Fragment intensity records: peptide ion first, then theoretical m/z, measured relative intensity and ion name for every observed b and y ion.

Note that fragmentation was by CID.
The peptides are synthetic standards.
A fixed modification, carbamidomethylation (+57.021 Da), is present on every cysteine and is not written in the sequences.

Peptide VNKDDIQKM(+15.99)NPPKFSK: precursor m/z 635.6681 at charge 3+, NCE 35
[191.110, 0.1%] [y3++]  [214.119, 6.0%] [b2]  [229.124, 0.4%] [b4++]  [234.145, 2.7%] [y2]  [286.637, 0.3%] [b5++]
[303.684, 0.8%] [y5++]  [342.214, 3.5%] [b3]  [343.179, 3.9%] [b6++]  [352.211, 3.2%] [y6++]  [381.213, 6.4%] [y3]
[457.241, 10.5%] [b4]  [471.256, 2.6%] [b8++]  [482.750, 12.7%] [y8++]  [509.308, 4.3%] [y4]  [544.774, 6.1%] [b9++]
[546.797, 13.0%] [y9++]  [572.267, 22.1%] [b5]  [601.795, 23.2%] [b10++]  [606.361, 20.2%] [y5]  [610.826, 7.8%] [y10++]
[650.322, 4.7%] [b11++]  [667.368, 39.8%] [y11++]  [685.352, 21.8%] [b6]  [698.848, 1.2%] [b12++]  [703.414, 39.1%] [y6]
[724.882, 33.7%] [y12++]  [762.896, 9.9%] [b13++]  [782.395, 93.9%] [y13++]  [813.410, 10.6%] [b7]  [817.457, 15.5%] [y7]
[836.430, 10.4%] [b14++]  [846.443, 100.0%] [y14++]  [879.946, 24.1%] [b15++]  [903.464, 16.0%] [y15++]  [941.505, 14.6%] [b8]
[964.492, 9.8%] [y8]  [1088.541, 0.8%] [b9]  [1092.587, 1.6%] [y9]  [1202.583, 2.0%] [b10]  [1220.646, 0.3%] [y10]
[1299.636, 0.2%] [b11]  [1333.730, 0.3%] [y11]  [1396.689, 0.2%] [b12]  [1448.757, 0.1%] [y12]

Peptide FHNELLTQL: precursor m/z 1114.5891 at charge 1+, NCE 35
[361.208, 0.9%] [y3]  [399.178, 2.7%] [b3]  [474.292, 1.2%] [y4]  [528.220, 9.8%] [b4]  [587.376, 0.9%] [y5]
[641.304, 30.9%] [b5]  [716.419, 1.6%] [y6]  [754.388, 66.8%] [b6]  [830.462, 4.7%] [y7]  [855.436, 47.2%] [b7]
[967.521, 2.7%] [y8]  [983.495, 100.0%] [b8]

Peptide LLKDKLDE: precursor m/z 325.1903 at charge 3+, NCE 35
[148.060, 22.1%] [y1]  [178.139, 0.4%] [b3++]  [227.175, 10.8%] [b2]  [235.652, 3.7%] [b4++]  [252.637, 0.3%] [y4++]
[263.087, 4.6%] [y2]  [299.700, 1.5%] [b5++]  [310.150, 85.5%] [y5++]  [355.270, 0.8%] [b3]  [356.242, 7.3%] [b6++]
[374.198, 25.8%] [y6++]  [376.171, 1.0%] [y3]  [413.755, 96.0%] [b7++]  [430.740, 100.0%] [y7++]  [470.297, 0.5%] [b4]
[504.266, 0.8%] [y4]  [598.392, 0.8%] [b5]  [619.293, 2.3%] [y5]  [711.476, 0.1%] [b6]  [747.388, 0.1%] [y6]

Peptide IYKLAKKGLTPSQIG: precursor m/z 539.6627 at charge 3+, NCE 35
[189.123, 3.2%] [y2]  [203.128, 0.1%] [b3++]  [277.155, 1.7%] [b2]  [295.189, 2.8%] [b5++]  [317.182, 0.4%] [y3]
[359.237, 0.4%] [b6++]  [404.214, 0.3%] [y4]  [405.250, 0.7%] [b3]  [423.284, 1.3%] [b7++]  [450.761, 0.8%] [y9++]
[508.337, 3.5%] [b9++]  [514.809, 68.6%] [y10++]  [518.334, 2.8%] [b4]  [550.327, 0.5%] [y11++]  [558.861, 4.9%] [b10++]
[589.371, 1.1%] [b5]  [602.314, 0.9%] [y6]  [606.869, 1.8%] [y12++]  [607.387, 1.8%] [b11++]  [650.903, 2.2%] [b12++]
[670.917, 3.6%] [y13++]  [714.932, 77.1%] [b13++]  [715.398, 100.0%] [y7]  [717.466, 0.8%] [b6]  [752.448, 1.0%] [y14++]
[771.474, 5.5%] [b14++]  [772.420, 1.5%] [y8]  [845.561, 0.1%] [b7]  [900.515, 0.1%] [y9]  [902.582, 0.5%] [b8]
[1015.666, 0.1%] [b9]  [1116.714, 0.1%] [b10]

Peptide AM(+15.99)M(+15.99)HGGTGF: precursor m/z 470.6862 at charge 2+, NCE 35
[166.086, 65.6%] [y1]  [219.080, 21.1%] [b2]  [223.108, 67.8%] [y2]  [252.091, 0.4%] [b4++]  [288.132, 0.5%] [y6++]
[324.155, 19.0%] [y3]  [359.636, 14.0%] [b7++]  [366.115, 15.2%] [b3]  [381.177, 8.7%] [y4]  [388.147, 55.8%] [b8++]
[435.168, 52.8%] [y8++]  [503.174, 28.3%] [b4]  [560.196, 13.2%] [b5]  [575.257, 12.3%] [y6]  [617.217, 32.7%] [b6]
[718.265, 81.9%] [b7]  [722.293, 66.0%] [y7]  [775.286, 100.0%] [b8]  [869.328, 2.5%] [y8]

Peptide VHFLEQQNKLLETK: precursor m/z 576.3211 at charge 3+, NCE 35
[237.135, 13.6%] [b2]  [248.160, 8.7%] [y2]  [249.147, 0.9%] [b4++]  [366.237, 0.6%] [y6++]  [377.203, 0.9%] [y3]
[377.698, 0.9%] [b6++]  [384.203, 5.5%] [b3]  [423.258, 0.3%] [y7++]  [441.727, 0.1%] [b7++]  [487.287, 0.2%] [y8++]
[490.287, 2.0%] [y4]  [497.287, 1.2%] [b4]  [498.749, 0.5%] [b8++]  [551.317, 1.8%] [y9++]  [562.796, 0.5%] [b9++]
[603.371, 2.4%] [y5]  [615.838, 3.1%] [y10++]  [619.338, 2.2%] [b10++]  [626.330, 3.0%] [b5]  [672.380, 7.0%] [y11++]
[675.880, 2.6%] [b11++]  [731.466, 2.8%] [y6]  [740.401, 17.2%] [b12++]  [745.914, 100.0%] [y12++]  [754.388, 1.2%] [b6]
[790.925, 1.2%] [b13++]  [814.444, 0.9%] [y13++]  [845.509, 1.2%] [y7]  [882.447, 1.0%] [b7]  [973.568, 0.5%] [y8]
[996.490, 1.0%] [b8]  [1101.626, 0.3%] [y9]  [1124.585, 0.1%] [b9]  [1230.669, 0.2%] [y10]  [1237.669, 0.1%] [b10]
[1343.753, 0.1%] [y11]  [1350.753, 0.1%] [b11]  [1479.795, 0.1%] [b12]

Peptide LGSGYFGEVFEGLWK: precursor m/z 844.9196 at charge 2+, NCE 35
[258.145, 1.0%] [b3]  [315.166, 4.8%] [b4]  [333.192, 12.7%] [y2]  [439.742, 1.1%] [y7++]  [446.276, 7.4%] [y3]
[478.230, 13.2%] [b5]  [503.298, 30.9%] [y4]  [504.263, 12.3%] [y8++]  [606.308, 16.1%] [y10++]  [625.298, 33.8%] [b6]
[632.340, 20.2%] [y5]  [682.320, 5.7%] [b7]  [716.351, 4.1%] [y12++]  [759.867, 10.0%] [y13++]  [779.409, 73.0%] [y6]
[811.362, 12.1%] [b8]  [878.477, 41.4%] [y7]  [910.430, 10.8%] [b9]  [1007.520, 17.2%] [y8]  [1057.499, 4.6%] [b10]
[1064.541, 84.7%] [y9]  [1186.542, 8.5%] [b11]  [1211.609, 100.0%] [y10]  [1243.563, 0.6%] [b12]  [1356.647, 9.9%] [b13]
[1374.673, 10.4%] [y11]  [1431.694, 3.0%] [y12]  [1518.726, 1.6%] [y13]  [1542.726, 9.6%] [b14]